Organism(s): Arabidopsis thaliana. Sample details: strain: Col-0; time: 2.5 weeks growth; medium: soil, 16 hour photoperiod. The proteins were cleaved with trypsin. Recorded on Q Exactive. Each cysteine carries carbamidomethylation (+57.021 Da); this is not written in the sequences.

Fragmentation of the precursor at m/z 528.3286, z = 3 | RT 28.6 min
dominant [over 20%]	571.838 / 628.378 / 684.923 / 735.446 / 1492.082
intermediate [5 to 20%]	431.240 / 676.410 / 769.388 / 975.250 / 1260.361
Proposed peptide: LTLIALRNEKINGK
Confidence: 90%
Competing matches: nothing close
Matched intensity: 78%; Bonds covered: 4 of 13; Observed mass: 1581.964 Da; Order not fixed by the main ion series: A5-K14
Peak annotations: 571.838 -> y10++, 628.378 -> y11++, 676.410 -> y12-NH3++, 684.923 -> y12++, 735.446 -> y13++